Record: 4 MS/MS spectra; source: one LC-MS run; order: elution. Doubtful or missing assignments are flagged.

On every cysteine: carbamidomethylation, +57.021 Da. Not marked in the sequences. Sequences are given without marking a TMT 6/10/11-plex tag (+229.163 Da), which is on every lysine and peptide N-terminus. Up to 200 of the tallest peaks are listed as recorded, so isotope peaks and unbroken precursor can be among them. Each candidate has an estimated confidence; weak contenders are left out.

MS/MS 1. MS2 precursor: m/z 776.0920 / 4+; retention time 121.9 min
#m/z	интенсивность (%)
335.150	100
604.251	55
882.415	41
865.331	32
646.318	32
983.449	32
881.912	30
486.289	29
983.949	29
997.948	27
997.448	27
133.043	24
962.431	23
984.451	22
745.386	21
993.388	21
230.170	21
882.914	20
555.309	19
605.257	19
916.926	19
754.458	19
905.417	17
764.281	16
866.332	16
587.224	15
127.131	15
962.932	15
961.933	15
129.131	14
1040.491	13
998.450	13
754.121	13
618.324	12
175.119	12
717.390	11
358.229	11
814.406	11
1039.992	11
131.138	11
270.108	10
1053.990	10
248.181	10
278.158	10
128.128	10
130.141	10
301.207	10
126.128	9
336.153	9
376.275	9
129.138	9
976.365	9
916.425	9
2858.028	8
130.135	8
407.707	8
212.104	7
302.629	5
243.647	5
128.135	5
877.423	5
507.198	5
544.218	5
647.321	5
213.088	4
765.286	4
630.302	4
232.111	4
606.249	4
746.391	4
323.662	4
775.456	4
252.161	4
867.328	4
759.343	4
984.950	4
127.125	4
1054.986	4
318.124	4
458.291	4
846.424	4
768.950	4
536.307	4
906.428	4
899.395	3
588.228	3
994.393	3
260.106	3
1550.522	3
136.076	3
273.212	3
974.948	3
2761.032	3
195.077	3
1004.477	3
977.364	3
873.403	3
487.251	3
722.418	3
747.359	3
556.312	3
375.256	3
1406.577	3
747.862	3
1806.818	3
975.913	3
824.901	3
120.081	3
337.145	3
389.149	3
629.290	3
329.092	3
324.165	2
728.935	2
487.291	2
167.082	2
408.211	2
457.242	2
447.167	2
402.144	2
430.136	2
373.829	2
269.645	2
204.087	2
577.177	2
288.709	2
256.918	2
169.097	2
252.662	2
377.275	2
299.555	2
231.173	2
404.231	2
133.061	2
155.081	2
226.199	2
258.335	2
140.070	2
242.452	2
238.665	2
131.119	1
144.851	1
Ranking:
1) AGQCVCVEGFRGPDCAIQTCPGDCR as its M+2 isotope | secure
Chemical formula: C121[13C]4H200N39[15N]O42S5; Precursor neutral mass: 3100.339 Da (M+2 peak); Stretches of unproven order: E8-R11, G12-D14, G22-D23
Ions assigned: 120.081 [immonium F], 126.128 [reporter], 127.125 [reporter], 127.131 [reporter], 128.128 [reporter], 128.135 [reporter], 129.131 [reporter], 129.138 [reporter], 130.135 [reporter], 130.141 [reporter], 131.138 [reporter], 133.043 [immonium C(cam)], 155.081 [GP internal], 175.119 [y1], 213.088 [PD internal], 230.170 [tag ion], 231.173 [tag ion isotope], 232.111 [CV-CO internal], 260.106 [CV internal], 270.108 [GPD internal], 273.212 [a1], 301.207 [b1], 302.629 [y5^2+], 318.124 [y2-NH3], 335.150 [y2], 336.153 [y2 isotope], 358.229 [b2], 389.149 [CVE internal], 430.136 [GPDC internal], 458.291 [a3], 486.289 [b3], 487.291 [b3 isotope], 507.198 [y4], 587.224 [y5-NH3], 588.228 [y5-NH3 isotope], 604.251 [y5], 605.257 [y5 isotope], 618.324 [a4], 629.290 [b4-NH3], 646.318 [b4], 647.321 [b4 isotope], 717.390 [a5], 745.386 [b5], 746.391 [b5 isotope], 747.359 [b11^2+], 747.862 [b11^2+ isotope], 764.281 [y6], 765.286 [y6 isotope], 865.331 [y7], 866.332 [y7 isotope], 867.328 [y7 2nd isotope], 873.403 [b14-NH3^2+], 877.423 [a6], 881.912 [b14^2+], 882.415 [b14^2+ isotope], 882.914 [b14^2+ 2nd isotope], 905.417 [b6], 906.428 [b6 isotope], 961.933 [b15^2+], 962.431 [b15^2+ isotope], 962.932 [b15^2+ 2nd isotope], 976.365 [y8-NH3], 977.364 [y8-NH3 isotope], 993.388 [y8], 994.393 [y8 isotope], 997.448 [b16^2+], 997.948 [b16^2+ isotope], 998.450 [b16^2+ 2nd isotope], 1004.477 [b7], 1053.990 [b17^2+]

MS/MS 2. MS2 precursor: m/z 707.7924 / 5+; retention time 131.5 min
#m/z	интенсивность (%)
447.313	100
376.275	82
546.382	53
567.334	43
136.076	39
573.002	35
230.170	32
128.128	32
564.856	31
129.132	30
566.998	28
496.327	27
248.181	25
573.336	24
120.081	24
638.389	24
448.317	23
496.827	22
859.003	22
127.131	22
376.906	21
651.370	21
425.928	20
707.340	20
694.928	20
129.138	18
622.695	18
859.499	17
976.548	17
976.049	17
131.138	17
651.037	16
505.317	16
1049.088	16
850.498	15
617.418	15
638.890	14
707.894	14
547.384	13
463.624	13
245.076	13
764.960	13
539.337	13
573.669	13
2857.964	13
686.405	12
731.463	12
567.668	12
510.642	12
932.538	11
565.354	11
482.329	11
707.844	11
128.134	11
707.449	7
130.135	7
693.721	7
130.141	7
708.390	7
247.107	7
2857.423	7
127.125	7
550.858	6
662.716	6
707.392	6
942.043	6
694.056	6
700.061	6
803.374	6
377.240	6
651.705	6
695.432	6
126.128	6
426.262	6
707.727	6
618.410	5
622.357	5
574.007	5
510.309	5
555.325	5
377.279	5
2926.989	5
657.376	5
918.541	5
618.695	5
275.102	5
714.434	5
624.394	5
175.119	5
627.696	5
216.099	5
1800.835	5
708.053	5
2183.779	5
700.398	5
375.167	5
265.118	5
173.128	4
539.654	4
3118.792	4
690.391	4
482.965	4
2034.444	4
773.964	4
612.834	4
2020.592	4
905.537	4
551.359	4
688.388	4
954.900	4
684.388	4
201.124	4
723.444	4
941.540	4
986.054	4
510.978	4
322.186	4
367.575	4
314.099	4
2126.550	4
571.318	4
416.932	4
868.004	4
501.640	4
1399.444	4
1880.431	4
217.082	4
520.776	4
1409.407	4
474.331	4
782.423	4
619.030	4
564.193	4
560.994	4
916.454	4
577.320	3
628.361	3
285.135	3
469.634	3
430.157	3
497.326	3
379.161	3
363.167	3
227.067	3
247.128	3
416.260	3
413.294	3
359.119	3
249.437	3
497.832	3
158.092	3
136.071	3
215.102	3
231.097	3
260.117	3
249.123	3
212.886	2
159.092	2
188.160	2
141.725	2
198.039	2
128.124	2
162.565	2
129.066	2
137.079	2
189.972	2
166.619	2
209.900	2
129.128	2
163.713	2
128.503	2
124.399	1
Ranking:
1) GKPIHHFLGTSTFSQYTVVDENAVAK as its M+1 isotope | secure
Chemical formula: C153[13C]12H256N37[15N]3O45; Precursor neutral mass: 3533.926 Da (M+1 peak); Stretches of unproven order: G1-H5, S11-T12, S14-Q15, Y16-E21
Ions assigned: 120.081 [immonium F], 126.128 [reporter], 127.125 [reporter], 127.131 [reporter], 128.124 [reporter], 128.128 [reporter], 128.134 [reporter], 129.128 [reporter], 129.132 [reporter], 129.138 [reporter], 130.135 [reporter], 130.141 [reporter], 131.138 [reporter], 136.076 [immonium Y], 137.079 [immonium Y isotope], 173.128 [TV-CO internal], 201.124 [TV internal], 215.102 [VD internal], 216.099 [SQ internal], 217.082 [DE-CO internal], 227.067 [DE-H2O internal], 230.170 [tag ion], 245.076 [DE internal], 247.107 [YT-H2O internal], 249.123 [TF internal], 265.118 [YT internal], 285.135 [HF internal], 359.119 [DEN internal], 363.167 [FSQ internal], 376.275 [y1], 376.906 [b6^3+], 377.240 [b6^3+ isotope], 377.279 [y1 isotope], 379.161 [SQY internal], 425.928 [b7^3+], 426.262 [b7^3+ isotope], 430.157 [DENA internal], 447.313 [y2], 448.317 [y2 isotope], 463.624 [b8^3+], 496.327 [b5^2+], 496.827 [b5^2+ isotope], 497.326 [b5^2+ 2nd isotope], 497.832 [b5^2+ 3rd isotope], 546.382 [y3], 547.384 [y3 isotope], 564.856 [b6^2+], 565.354 [b6^2+ isotope], 617.418 [y4], 638.389 [b7^2+], 638.890 [b7^2+ isotope], 694.928 [b8^2+], 695.432 [b8^2+ isotope], 714.434 [y5-NH3], 723.444 [b9^2+], 731.463 [y5], 764.960 [b10-H2O^2+], 773.964 [b10^2+], 859.003 [b12-H2O^2+], 859.499 [b12-H2O^2+ isotope], 868.004 [b12^2+], 932.538 [b13-H2O^2+], 941.540 [b13^2+], 942.043 [b13^2+ isotope], 976.049 [b14-H2O^2+], 976.548 [b14-H2O^2+ isotope], 1049.088 [b15^2+]

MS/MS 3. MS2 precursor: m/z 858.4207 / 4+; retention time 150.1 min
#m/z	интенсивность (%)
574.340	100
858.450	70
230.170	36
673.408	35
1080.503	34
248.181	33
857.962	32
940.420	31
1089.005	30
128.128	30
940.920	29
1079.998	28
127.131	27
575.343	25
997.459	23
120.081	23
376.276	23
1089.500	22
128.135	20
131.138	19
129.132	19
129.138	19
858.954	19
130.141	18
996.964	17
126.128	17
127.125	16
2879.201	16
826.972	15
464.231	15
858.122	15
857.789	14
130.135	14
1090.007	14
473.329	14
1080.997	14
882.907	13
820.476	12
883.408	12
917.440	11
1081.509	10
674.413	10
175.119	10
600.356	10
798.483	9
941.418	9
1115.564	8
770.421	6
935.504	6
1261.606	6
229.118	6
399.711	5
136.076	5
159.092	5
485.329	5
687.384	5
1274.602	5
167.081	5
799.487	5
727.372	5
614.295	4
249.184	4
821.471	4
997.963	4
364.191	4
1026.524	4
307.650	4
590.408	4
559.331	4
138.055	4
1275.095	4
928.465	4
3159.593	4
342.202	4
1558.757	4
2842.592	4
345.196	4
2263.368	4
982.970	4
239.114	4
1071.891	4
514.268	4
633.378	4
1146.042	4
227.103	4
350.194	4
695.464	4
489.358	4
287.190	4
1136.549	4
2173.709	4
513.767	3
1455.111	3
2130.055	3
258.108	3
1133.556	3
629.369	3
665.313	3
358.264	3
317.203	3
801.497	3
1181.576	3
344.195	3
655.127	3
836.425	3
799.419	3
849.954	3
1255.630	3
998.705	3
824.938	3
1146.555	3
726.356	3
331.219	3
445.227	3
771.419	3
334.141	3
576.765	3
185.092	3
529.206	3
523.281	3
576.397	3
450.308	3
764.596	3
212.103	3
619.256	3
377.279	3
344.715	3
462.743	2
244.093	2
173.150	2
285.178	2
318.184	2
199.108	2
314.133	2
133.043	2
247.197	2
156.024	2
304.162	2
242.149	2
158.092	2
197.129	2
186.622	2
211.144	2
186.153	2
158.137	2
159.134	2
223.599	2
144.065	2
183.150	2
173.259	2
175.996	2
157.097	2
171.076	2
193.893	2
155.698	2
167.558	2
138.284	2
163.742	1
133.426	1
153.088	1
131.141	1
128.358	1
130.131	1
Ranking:
1) SHCIAEVENDEM[+15.9949]PADLPSLAADFVE[-18.0106]SK | outside chance
2) SHCIAEVENDEM[+15.9949]PADLPSLAADFVES[-18.0106]K | outside chance
The fragments leave the site open.
Precursor neutral mass: 3429.654 Da
Ions assigned (first sequence): 120.081 [immonium F], 126.128 [reporter], 127.125 [reporter], 127.131 [reporter], 128.128 [reporter], 128.135 [reporter], 129.132 [reporter], 129.138 [reporter], 130.131 [reporter], 130.135 [reporter], 130.141 [reporter], 131.138 [reporter], 131.141 [reporter], 133.043 [immonium C(cam)], 230.170 [tag ion], 258.108 [AAD internal], 307.650 [b3^2+], 317.203 [b1], 334.141 [ADF internal], 358.264 [y1-H2O], 364.191 [b4^2+], 376.276 [y1], 377.279 [y1 isotope], 399.711 [b5^2+], 464.231 [b6^2+], 513.767 [b7^2+], 514.268 [b7^2+ isotope], 574.340 [y3], 575.343 [y3 isotope], 614.295 [b3], 673.408 [y4], 674.413 [y4 isotope], 727.372 [b4], 820.476 [y5], 935.504 [y6], 1026.524 [b7]

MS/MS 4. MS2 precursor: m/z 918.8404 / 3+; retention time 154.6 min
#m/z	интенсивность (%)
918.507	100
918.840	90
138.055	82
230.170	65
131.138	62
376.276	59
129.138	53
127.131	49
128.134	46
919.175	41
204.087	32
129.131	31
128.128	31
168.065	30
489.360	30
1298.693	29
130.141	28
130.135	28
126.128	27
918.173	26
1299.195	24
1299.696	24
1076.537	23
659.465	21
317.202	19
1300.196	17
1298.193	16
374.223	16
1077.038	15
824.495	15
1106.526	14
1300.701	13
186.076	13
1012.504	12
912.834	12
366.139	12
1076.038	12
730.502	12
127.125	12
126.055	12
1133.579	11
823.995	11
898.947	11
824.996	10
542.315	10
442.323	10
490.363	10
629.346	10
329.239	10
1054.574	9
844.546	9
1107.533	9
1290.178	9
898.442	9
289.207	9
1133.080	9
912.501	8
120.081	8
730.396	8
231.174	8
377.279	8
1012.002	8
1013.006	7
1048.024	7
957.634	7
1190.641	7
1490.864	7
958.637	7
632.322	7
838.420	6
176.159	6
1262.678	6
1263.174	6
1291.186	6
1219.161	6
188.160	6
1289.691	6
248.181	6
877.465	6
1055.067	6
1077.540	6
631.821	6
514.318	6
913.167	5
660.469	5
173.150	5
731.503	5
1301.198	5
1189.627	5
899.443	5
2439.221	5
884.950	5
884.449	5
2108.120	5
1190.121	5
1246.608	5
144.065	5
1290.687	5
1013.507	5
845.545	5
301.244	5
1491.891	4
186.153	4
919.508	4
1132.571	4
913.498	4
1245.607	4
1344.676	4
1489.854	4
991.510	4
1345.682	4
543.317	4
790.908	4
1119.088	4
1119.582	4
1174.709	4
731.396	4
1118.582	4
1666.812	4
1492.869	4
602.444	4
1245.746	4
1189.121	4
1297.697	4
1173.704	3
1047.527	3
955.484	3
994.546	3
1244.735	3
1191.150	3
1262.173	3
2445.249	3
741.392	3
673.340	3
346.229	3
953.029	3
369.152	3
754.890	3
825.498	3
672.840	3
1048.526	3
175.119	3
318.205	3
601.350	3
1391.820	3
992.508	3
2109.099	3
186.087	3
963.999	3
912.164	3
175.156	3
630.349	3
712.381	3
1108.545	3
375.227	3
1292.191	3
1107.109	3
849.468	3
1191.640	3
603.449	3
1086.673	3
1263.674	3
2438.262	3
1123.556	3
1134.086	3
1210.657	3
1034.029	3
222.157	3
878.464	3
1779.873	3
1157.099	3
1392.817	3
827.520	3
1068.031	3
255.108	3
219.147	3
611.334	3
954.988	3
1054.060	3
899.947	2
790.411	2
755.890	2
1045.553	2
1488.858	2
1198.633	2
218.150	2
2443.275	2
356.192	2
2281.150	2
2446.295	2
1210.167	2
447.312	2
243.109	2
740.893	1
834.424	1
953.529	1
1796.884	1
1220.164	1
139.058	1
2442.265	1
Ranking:
1) SGPASTFNDRVFASELNAGIIK as its M+2 isotope | secure
Chemical formula: C117[13C]8H200N30[15N]2O37; Precursor neutral mass: 2753.499 Da (M+2 peak); Stretches of unproven order: P3-A4
Ions assigned: 120.081 [immonium F], 126.128 [reporter], 127.125 [reporter], 127.131 [reporter], 128.128 [reporter], 128.134 [reporter], 129.131 [reporter], 129.138 [reporter], 130.135 [reporter], 130.141 [reporter], 131.138 [reporter], 230.170 [tag ion], 231.174 [tag ion isotope], 243.109 [NAG internal], 289.207 [a1], 317.202 [b1], 318.205 [b1 isotope], 346.229 [a2], 356.192 [LNAG internal], 374.223 [b2], 375.227 [b2 isotope], 376.276 [y1], 377.279 [y1 isotope], 489.360 [y2], 490.363 [y2 isotope], 514.318 [a4], 542.315 [b4], 543.317 [b4 isotope], 601.350 [a5], 602.444 [y3], 603.449 [y3 isotope], 611.334 [b5-H2O], 629.346 [b5], 630.349 [b5 isotope], 631.821 [b10^2+], 632.322 [b10^2+ isotope], 659.465 [y4], 660.469 [y4 isotope], 672.840 [b11-NH3^2+], 673.340 [b11-NH3^2+ isotope], 712.381 [b6-H2O], 730.396 [b6], 730.502 [y5], 731.396 [b6 isotope], 731.503 [y5 isotope], 754.890 [b12^2+], 790.411 [b13^2+], 790.908 [b13^2+ isotope], 823.995 [y13^2+], 824.495 [y13^2+ isotope], 824.996 [y13^2+ 2nd isotope], 825.498 [y13^2+ 3rd isotope], 827.520 [y6-NH3], 844.546 [y6], 845.545 [y6 isotope], 849.468 [a7], 877.465 [b7], 878.464 [b7 isotope], 898.442 [b15^2+], 898.947 [b15^2+ isotope], 899.443 [b15^2+ 2nd isotope], 899.947 [b15^2+ 3rd isotope], 912.164 [precursor-H2O^3+], 912.501 [precursor-NH3^3+], 912.834 [precursor-NH3^3+ isotope], 913.167 [precursor-NH3^3+ 2nd isotope], 913.498 [precursor-NH3^3+ 3rd isotope], 918.173 [precursor^3+], 918.507 [precursor^3+ isotope], 918.840 [precursor^3+ 2nd isotope], 919.175 [precursor^3+ 3rd isotope], 954.988 [b16^2+], 955.484 [b16^2+ isotope], 957.634 [y7], 958.637 [y7 isotope], 991.510 [b8], 992.508 [b8 isotope], 1012.002 [b17^2+], 1012.504 [b17^2+ isotope], 1013.006 [b17^2+ 2nd isotope], 1013.507 [b17^2+ 3rd isotope], 1047.527 [b18^2+], 1048.024 [b18^2+ isotope], 1048.526 [b18^2+ 2nd isotope], 1076.038 [b19^2+], 1076.537 [b19^2+ isotope], 1077.038 [b19^2+ 2nd isotope], 1077.540 [b19^2+ 3rd isotope], 1086.673 [y8], 1106.526 [b9], 1107.533 [b9 isotope], 1108.545 [b9 2nd isotope], 1132.571 [b20^2+], 1133.080 [b20^2+ isotope], 1133.579 [b20^2+ 2nd isotope], 1134.086 [b20^2+ 3rd isotope], 1173.704 [y9], 1174.709 [y9 isotope], 1189.121 [b21^2+], 1189.627 [b21^2+ isotope], 1190.121 [b21^2+ 2nd isotope], 1244.735 [y10], 1245.607 [b10-NH3], 1245.746 [y10 isotope], 1246.608 [b10-NH3 isotope], 1344.676 [b11-NH3], 1345.682 [b11-NH3 isotope], 1391.820 [y11], 1392.817 [y11 isotope]

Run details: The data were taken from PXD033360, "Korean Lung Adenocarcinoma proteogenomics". Species of origin: Homo sapiens. Experimental condition: material: lung tissue; clinical group: never-smoker lung adenocarcinoma without EGFR or ALK alteration; extract: tryptic peptides, high-pH reversed-phase fraction, global proteome; fraction: 3. Digest: trypsin. Instrument and fragmentation method: Q Exactive, HCD.